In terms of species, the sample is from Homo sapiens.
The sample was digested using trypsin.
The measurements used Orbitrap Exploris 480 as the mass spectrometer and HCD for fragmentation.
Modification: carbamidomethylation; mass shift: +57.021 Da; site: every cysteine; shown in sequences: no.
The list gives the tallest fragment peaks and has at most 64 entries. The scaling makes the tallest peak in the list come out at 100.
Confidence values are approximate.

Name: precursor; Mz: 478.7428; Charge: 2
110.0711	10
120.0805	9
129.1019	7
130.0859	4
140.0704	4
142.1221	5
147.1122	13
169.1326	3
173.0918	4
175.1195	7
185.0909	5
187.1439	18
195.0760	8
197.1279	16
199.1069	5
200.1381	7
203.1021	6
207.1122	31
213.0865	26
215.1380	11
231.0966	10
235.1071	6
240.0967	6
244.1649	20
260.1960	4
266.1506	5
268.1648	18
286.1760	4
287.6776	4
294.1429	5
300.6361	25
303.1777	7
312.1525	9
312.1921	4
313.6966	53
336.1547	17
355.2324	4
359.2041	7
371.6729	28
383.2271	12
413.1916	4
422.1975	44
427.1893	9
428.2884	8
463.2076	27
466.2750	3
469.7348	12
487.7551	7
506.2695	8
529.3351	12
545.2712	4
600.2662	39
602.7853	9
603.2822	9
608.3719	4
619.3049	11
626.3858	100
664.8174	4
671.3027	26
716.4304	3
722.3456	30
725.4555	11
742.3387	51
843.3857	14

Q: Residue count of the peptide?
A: Residues: 9.

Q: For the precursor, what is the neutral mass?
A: Neutral mass: 955.471 Da; formula: (m/z − 1.00728) × 2.

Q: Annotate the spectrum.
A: immonium H at 110.0711; internal TA at 173.0918; y1 at 175.1195; a2 at 187.1439; b2-H2O at 197.1279; b2 at 215.1380; b3-H2O at 268.1648; b3 at 286.1760; y5^2 at 300.6361; y3 at 303.1777; y6^2 at 336.1547; y7^2 at 371.6729; y8-H2O^2 at 413.1916; y8^2 at 422.1975; y4 at 463.2076; p-H2O^2 at 469.7348; y5 at 600.2662; y6 at 671.3027; y7 at 742.3387; y8 at 843.3857

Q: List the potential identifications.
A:
* LTAAHCAGR, 99%

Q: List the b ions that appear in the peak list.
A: b2 and b3.